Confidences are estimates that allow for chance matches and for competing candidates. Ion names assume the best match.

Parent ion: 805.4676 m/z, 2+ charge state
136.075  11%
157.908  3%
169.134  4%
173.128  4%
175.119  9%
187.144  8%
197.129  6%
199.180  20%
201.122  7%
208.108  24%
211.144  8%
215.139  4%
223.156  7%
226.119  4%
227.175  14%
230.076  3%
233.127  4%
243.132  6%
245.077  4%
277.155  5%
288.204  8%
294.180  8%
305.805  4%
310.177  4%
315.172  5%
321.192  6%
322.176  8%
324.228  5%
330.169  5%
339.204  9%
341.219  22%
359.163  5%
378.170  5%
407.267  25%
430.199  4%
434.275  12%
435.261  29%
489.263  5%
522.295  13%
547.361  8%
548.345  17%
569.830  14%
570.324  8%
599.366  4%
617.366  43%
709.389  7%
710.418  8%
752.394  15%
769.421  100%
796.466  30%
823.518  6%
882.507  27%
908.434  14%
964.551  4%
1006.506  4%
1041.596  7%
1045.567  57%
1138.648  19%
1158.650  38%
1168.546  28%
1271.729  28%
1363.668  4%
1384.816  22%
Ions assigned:
769.42: y7
1045.57: y9
1158.65: y10
796.47: precursor-H2O²⁺
435.26: b4-NH3
1271.73: y11
882.51: y8
208.11: b2-H2O
1384.82: y12
199.18: int(II-CO)
548.35: b5-NH3
752.39: y7-NH3
227.18: int(II)
434.28: b4-H2O
136.08: imm Y
175.12: y1
339.20: b3
710.42: b6-H2O
288.20: y2
547.36: b5-H2O
322.18: b3-NH3
211.14: int(PI)
321.19: b3-H2O
243.13: int(EL)
277.16: int(IY)
324.23: int(PII)
226.12: b2
215.14: int(EL-CO)
Sequence: QPIIIYIPPTGELR
Chance of being right: 99%
Other contenders: none
Modified residues: none
Formula: C76H124N18O20
Mass error: -2.0 ppm
Share of listed intensity explained: 63%
Cleavages seen: 8 of 13
Stretches of unproven order: Q1-P2, P8-E12

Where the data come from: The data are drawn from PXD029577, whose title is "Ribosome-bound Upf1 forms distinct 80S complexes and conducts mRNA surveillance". The specimen is from Saccharomyces cerevisiae. Experimental condition: method: Orbitrap Fusion Lumos, C-terminal FLAG tag dataset. The protease used was trypsin.